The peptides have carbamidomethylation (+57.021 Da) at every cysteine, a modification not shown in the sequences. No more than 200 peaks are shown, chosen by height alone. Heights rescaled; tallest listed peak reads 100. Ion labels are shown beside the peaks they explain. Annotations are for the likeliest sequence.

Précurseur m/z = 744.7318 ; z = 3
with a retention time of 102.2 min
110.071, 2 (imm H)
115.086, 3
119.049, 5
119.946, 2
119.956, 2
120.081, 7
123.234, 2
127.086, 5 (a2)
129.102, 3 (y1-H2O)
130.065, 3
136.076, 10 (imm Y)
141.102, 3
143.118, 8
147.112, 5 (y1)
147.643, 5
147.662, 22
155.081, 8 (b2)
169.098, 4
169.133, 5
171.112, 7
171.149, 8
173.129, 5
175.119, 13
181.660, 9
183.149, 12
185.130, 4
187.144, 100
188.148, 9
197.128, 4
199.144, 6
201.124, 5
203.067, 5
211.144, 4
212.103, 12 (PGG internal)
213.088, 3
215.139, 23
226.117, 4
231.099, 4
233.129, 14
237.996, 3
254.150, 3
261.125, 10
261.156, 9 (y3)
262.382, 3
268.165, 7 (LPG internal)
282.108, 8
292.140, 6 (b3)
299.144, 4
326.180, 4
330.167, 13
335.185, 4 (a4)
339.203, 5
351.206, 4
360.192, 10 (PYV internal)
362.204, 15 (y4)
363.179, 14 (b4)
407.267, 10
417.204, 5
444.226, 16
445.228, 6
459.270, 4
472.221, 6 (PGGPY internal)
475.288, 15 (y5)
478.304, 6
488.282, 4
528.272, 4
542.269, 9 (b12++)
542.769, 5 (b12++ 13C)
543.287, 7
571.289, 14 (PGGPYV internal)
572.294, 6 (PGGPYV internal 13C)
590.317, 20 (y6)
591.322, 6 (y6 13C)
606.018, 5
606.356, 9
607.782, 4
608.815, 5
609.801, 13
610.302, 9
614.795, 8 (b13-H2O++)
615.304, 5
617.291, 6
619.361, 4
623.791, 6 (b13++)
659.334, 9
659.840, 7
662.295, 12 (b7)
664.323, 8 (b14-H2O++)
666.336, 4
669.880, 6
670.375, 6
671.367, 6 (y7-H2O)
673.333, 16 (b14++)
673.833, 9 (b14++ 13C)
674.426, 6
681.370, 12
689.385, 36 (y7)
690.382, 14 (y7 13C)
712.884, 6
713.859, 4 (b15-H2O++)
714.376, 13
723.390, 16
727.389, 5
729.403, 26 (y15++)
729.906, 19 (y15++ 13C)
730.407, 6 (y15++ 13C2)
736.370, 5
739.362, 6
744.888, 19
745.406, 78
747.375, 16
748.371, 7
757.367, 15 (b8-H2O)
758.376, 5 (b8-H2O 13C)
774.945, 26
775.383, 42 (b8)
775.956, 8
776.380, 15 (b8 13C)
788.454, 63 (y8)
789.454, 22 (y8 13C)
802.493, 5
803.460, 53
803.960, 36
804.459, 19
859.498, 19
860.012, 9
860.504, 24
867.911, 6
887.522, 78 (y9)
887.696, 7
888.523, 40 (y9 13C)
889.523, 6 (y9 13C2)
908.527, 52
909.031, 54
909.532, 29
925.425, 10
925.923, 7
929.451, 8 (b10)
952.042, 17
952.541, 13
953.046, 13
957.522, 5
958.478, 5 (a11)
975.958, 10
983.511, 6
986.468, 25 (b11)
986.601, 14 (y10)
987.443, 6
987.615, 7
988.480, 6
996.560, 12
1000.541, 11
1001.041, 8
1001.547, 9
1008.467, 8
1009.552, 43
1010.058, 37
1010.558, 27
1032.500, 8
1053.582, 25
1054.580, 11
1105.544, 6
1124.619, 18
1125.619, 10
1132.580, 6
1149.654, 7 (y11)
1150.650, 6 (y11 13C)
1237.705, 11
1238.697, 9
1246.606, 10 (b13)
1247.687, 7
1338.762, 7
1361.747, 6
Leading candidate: GPHAPDSLPGGPYVVVVDLTGGK
Confidence in the match: highly likely, 90%
Calculated monoisotopic mass: 2231.1586 Da
Precursor mass error: +6.7 ppm
Intensity explained: 33%
Measured neutral mass: 2231.174 Da
Another precursor seems to contribute: TIDSPIGPLTLAGHGSVLTNLR, charge 3, m/z 744.75; its peaks: 175.119 (y1) | 215.139 (b2) | 330.167 (b3) | 859.498 (y8) | 996.560 (y9) | 1053.582 (y10) | 1124.619 (y11) | 1237.705 (y12)

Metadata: The sample was taken from Mycobacterium tuberculosis H37Rv. Enzyme: trypsin. Instrument = Orbitrap Eclipse.